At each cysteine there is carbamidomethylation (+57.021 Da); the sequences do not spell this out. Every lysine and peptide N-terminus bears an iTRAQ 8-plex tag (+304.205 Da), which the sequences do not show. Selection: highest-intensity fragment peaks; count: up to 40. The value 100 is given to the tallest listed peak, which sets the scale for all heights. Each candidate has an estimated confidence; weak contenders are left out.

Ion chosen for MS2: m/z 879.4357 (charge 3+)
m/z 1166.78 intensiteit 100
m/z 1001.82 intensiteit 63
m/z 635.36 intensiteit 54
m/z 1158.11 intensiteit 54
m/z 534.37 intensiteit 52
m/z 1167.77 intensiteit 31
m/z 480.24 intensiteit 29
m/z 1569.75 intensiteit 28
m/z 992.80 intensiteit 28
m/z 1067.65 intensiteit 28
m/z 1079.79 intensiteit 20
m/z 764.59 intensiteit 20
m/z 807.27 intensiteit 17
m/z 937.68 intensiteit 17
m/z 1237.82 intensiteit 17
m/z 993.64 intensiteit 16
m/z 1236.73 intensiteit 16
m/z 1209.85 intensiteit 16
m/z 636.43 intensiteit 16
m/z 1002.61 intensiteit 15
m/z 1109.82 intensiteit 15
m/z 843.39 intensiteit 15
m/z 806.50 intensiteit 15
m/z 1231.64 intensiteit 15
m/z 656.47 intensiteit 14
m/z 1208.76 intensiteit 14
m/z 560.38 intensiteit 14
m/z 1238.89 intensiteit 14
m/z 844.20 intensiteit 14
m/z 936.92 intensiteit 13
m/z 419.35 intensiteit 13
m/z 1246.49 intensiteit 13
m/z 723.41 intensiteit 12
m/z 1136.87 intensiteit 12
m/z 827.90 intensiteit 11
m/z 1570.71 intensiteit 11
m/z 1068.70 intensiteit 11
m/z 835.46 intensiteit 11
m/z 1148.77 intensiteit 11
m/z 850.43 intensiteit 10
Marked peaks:
m/z 419.35: b1
m/z 480.24: y4
m/z 534.37: y9(2+)
m/z 635.36: b3
m/z 636.43: b3 isotope
m/z 656.47: y11(2+)
m/z 723.41: y6
m/z 764.59: b4
m/z 936.92: y13(2+)
m/z 1001.82: y14(2+)
m/z 1067.65: y9
m/z 1068.70: y9 isotope
m/z 1109.82: y16(2+)
m/z 1231.64: b16(2+)
m/z 1569.75: b8
m/z 1570.71: b8 isotope
Assignment: NTDEKEEDTSRNEAYAR
Match confidence: 0.99
Modifications: only the fixed ones
Chemical formula: C94[13C]14H174N32[15N]2O42
Precursor error: -3.1 ppm
Share of listed intensity explained: 44%
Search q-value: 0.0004
Measured neutral mass: 2635.285 Da
Residues the ladder does not order: T2-D3, K5-E6, E7-D8, T9-R11, N12-E13, A14-A16

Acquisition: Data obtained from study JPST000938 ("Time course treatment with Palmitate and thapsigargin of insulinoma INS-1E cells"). Species sampled: Rattus rattus. Recorded for this sample: material: INS-1E insulinoma cells; strain: INS-1E. Enzymatic digestion was performed using trypsin. For these measurements the instrument was LTQ Orbitrap Velos and fragmentation was done by CID. Low-resolution MS/MS; allow 0.5 m/z on fragment masses.